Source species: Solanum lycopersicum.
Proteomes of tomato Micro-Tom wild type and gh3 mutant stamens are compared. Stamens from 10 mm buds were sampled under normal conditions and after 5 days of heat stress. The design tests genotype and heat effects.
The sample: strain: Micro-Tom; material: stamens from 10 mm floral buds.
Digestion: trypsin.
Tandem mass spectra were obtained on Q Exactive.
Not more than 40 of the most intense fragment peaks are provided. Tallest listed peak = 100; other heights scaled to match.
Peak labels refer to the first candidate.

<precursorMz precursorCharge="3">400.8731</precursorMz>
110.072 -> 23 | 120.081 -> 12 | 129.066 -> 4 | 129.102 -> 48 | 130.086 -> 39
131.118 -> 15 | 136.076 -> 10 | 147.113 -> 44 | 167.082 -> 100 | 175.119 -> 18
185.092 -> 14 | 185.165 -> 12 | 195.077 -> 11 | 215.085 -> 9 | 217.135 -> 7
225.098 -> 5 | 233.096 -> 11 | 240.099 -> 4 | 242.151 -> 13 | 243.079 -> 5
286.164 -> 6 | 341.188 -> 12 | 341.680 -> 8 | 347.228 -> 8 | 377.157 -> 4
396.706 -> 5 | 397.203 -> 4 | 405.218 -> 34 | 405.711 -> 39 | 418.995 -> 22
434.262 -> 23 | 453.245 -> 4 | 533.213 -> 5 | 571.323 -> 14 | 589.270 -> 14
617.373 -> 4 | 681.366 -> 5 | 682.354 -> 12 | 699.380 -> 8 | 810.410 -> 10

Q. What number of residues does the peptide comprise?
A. 10 residues long.

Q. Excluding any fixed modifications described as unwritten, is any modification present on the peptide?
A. No, there is none to report.

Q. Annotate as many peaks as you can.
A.
110.072,Imm-H
129.102,y1-H2O
130.086,y1-NH3
147.113,y1
225.098,internal HS
233.096,a2
242.151,internal LQ
243.079,b2-H2O
286.164,y5++
341.188,y6-H2O++
341.680,y6-NH3++
347.228,y3
405.218,y7-H2O++
405.711,y7-NH3++
434.262,y4
571.323,y5
681.366,y6-H2O
682.354,y6-NH3
699.380,y6
810.410,y7-NH3

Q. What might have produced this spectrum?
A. {"EMLQQHSSLK": "99%"}

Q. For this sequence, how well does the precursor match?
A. Error +0.5 ppm vs. calculated m/z 400.8729.

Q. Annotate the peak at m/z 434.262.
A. The ion at m/z 434.262 is y4, corresponding to the last 4 residues (SSLK), charge 1+.